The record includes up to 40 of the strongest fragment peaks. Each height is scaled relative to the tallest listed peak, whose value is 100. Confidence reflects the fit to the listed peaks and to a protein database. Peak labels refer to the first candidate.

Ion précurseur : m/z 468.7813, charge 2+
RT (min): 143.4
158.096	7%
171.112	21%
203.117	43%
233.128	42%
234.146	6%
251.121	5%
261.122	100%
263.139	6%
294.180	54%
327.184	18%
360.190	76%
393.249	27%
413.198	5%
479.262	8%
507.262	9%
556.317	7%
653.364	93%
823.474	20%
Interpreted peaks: 294.180 = y2, 393.249 = y3, 556.317 = y4, 653.364 = y5, 327.184 = y5^2, 823.474 = y7, 171.112 = b2, 233.128 = internal-PY-CO, 261.122 = internal-PY, 263.139 = internal-YV, 360.190 = internal-PYV, 507.262 = internal-PYVF
Possible identities:
* LGIPYVFK, 99%
Modifications: none | Formula: C48H73N9O10 | Error: +0.0 ppm | Explained intensity: 86% | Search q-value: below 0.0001 | Protein's organism: Pseudomonas aeruginosa | Neutral mass: 935.548 Da

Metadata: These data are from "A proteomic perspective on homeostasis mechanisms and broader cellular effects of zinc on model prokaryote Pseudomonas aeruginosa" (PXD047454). The sample was obtained from Pseudomonas aeruginosa PAO1. Proteomic study of how zinc availability affects Pseudomonas aeruginosa, comparing cultures grown in M9 minimal medium with or without 14.2 µM added Zn2+. Strain MPAO1 and a cntM knockout unable to make the zinc-complexing metabolite pseudopaline were used, with biological triplicates analysed by both DDA and DIA. Experimental condition: material: cells; medium: M9 minimal medium; time: 16 h (mid-log phase). Proteins were digested with trypsin. The data come from Q Exactive.